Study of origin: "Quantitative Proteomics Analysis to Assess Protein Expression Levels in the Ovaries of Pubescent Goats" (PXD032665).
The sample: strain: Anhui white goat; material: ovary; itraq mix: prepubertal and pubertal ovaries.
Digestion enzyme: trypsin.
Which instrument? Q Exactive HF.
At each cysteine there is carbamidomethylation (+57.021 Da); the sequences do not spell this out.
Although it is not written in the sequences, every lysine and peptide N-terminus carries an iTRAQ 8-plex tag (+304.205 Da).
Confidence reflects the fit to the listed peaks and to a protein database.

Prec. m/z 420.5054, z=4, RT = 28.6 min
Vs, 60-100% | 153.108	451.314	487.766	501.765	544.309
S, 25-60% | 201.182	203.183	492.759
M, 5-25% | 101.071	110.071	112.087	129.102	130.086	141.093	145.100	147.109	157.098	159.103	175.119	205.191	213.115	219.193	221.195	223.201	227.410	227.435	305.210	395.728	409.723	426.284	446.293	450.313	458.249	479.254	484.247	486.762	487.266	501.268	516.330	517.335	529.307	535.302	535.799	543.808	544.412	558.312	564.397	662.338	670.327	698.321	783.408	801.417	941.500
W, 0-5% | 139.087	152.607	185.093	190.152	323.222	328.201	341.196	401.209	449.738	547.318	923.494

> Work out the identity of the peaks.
{"101.071": "imm Q", "112.087": "imm R-NH3", "305.210": "intact tag", "401.209": "b4-NH3^2+", "409.723": "b4^2+", "449.738": "b5-NH3^2+", "451.314": "y1", "458.249": "b5^2+", "492.759": "b6-H2O^2+", "501.765": "b6^2+", "529.307": "b2-H2O", "547.318": "b2", "558.312": "b7^2+", "564.397": "y2", "662.338": "b3", "801.417": "b4-NH3"}

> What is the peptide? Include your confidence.
NQDRPSLLK
ID confidence: 0.99
Other possibilities: none

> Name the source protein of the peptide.
sphingosine N-acyltransferase (CERS2, A0A452FTH2), residues 123 to 131.

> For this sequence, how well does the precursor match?
Theoretical m/z 420.5070; mass error -3.7 ppm.

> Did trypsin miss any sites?
No.

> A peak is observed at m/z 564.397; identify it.
It is y2 at m/z 564.397: the last 2 residues (LK), charge 1+.